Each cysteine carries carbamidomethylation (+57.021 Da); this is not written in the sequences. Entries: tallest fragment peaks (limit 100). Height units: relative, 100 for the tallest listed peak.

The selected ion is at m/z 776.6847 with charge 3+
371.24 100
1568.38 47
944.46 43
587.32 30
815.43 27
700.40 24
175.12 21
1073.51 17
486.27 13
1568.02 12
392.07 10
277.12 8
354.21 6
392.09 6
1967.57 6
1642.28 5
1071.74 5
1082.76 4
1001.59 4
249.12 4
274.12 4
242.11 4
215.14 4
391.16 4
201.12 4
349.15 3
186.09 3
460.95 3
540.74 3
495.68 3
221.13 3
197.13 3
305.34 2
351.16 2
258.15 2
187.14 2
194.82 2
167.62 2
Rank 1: ASTFNSWFENAEEDLTDPVR
P(correct): 0.90
Modified residues: none; Cleavages seen: 8 of 19; Taxon: Schistosoma mansoni; Neutral mass: 2327.032 Da; Residues whose order the peaks leave open: A1-A11, P18-V19
Identified fragments: 175.12: y1, 371.24: y3, 486.27: y4, 587.32: y5, 700.40: y6, 815.43: y7, 944.46: y8, 1073.51: y9, 354.21: y3-NH3, 242.11: b3-H2O, 186.09: internal-NA, 187.14: internal-LT-CO, 197.13: internal-PV, 215.14: internal-LT, 221.13: internal-TF-CO, 249.12: internal-TF, 274.12: internal-SW, 277.12: internal-FE, 349.15: internal-FNS, 391.16: internal-FEN

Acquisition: Species: Schistosoma mansoni. Conditions of this sample: material: esophageal fragment; time: adult, 45 days after mouse infection. Enzyme: trypsin.